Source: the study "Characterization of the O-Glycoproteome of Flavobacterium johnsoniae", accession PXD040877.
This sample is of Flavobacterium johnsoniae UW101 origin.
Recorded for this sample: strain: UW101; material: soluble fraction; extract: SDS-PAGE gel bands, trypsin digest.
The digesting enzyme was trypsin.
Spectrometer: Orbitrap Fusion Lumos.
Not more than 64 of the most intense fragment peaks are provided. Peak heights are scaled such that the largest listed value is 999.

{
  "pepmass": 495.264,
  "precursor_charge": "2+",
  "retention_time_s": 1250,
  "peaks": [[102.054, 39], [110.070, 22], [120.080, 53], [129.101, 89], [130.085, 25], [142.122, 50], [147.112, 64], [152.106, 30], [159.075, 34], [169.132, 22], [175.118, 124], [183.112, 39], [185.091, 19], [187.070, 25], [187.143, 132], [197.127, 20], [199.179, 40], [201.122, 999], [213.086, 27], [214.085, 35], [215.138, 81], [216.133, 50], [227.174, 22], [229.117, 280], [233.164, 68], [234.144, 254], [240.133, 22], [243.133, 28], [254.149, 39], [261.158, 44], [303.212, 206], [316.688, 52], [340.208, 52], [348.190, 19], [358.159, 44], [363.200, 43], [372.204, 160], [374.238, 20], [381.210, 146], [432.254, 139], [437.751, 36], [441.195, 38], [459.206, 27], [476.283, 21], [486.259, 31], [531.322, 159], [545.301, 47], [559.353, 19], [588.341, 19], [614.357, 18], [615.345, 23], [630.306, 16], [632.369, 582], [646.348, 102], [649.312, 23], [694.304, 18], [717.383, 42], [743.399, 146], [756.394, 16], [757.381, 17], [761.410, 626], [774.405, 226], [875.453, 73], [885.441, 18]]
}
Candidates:
1) DLETVEKR: 99%
Modifications: none
Formula: C41H72N12O16
Calculated mass: 988.5189 Da
Bonds covered: 7 of 7
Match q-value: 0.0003
Protein: Ribosome-binding ATPase YchF (ychF, A5FH20)
Residues: 134-141
Organism: Flavobacterium johnsoniae
Stretches of unproven order: none
Peak assignments:
- 102.054: E immonium
- 175.118: y1
- 201.122: a2
- 229.117: b2
- 243.133: internal LE
- 303.212: y2
- 316.688: y5²⁺
- 358.159: b3
- 372.204: y6-H2O²⁺
- 381.210: y6²⁺
- 432.254: y3
- 437.751: y7²⁺
- 441.195: b4-H2O
- 459.206: b4
- 486.259: prec-H2O²⁺
- 531.322: y4
- 614.357: y5-H2O
- 615.345: y5-NH3
- 632.369: y5
- 743.399: y6-H2O
- 761.410: y6
Likely also present: LTGATGNNLK/2 at m/z 494.77, with y1 147.112, b2 215.138, y3 374.238, y5 545.301, y6 646.348, y7 717.383, y8 774.405, y9 875.453